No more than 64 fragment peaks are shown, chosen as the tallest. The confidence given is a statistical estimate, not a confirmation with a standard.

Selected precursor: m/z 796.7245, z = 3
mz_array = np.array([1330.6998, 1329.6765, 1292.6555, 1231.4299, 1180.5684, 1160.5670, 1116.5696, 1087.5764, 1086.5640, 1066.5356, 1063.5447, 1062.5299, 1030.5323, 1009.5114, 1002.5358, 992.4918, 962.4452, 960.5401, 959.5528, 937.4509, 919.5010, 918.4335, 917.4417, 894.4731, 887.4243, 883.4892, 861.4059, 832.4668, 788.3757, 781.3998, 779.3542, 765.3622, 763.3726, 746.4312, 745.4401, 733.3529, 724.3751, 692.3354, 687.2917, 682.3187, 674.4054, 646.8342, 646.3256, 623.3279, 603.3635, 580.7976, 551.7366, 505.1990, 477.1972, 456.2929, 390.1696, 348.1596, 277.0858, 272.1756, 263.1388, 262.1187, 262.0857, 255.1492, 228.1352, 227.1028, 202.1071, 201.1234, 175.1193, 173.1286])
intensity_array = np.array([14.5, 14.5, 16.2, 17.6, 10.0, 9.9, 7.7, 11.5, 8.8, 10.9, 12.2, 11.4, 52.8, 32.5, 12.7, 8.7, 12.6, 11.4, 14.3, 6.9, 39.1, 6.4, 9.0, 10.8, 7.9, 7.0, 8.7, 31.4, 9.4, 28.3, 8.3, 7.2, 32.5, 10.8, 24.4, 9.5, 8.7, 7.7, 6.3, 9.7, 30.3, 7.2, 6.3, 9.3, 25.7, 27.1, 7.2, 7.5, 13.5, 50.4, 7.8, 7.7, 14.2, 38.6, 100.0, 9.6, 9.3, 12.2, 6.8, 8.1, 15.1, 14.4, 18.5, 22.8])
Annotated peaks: 175.1193 y1 +R, 456.2929 y4 +PAL, 603.3635 y5 +F, 674.4054 y6 +A, 745.4401 y7 +A, 832.4668 y8 +S, 919.5010 y9 +S, 1066.5356 y10 +M[+15.9949], 1180.5684 y11 +N, 201.1234 b2 +TV, 348.1596 b3 +M[+15.9949], 477.1972 b4 +E, 962.4452 b9, 1002.5358 y10-CH4SO, 887.4243 b8-H2O, 173.1286 a2, 390.1696 internal M[+15.9949]EI, 505.1990 internal M[+15.9949]EID
Suggested sequence: TVM[+15.9949]EIDTVGVFNM[+15.9949]SSAAFPALR (0.99)
Elemental formula: C104H166N26O34S2 | Share of listed intensity explained: 33% | From protein: 2,4-dienoyl-CoA reductase [(3E)-enoyl-CoA-producing] (DECR, D8LGG4) | Protein positions: 120-141 | Protein's organism: Ectocarpus siliculosus | Neutral mass: 2387.152 Da | Order not fixed by the main ion series: T1-V2, I5-G9, V10-F11, P19-L21

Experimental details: The biological source of the sample is Ectocarpus siliculosus. Histones acid-extracted from isolated nuclei, TCA-precipitated, separated on 14% SDS-PAGE; bands excised and digested with trypsin/LysC (or chymotrypsin, ArgC, elastase); nanoLC-MS/MS on Q Exactive HF-X or TripleTOF 6600, Mascot search. Sample conditions: strain: Ec32; material: histones from isolated nuclei; extract: acid-extracted histones, SDS-PAGE gel band, protease digest. Protein digestion was performed with trypsin. Setup: Q Exactive HF-X, HCD.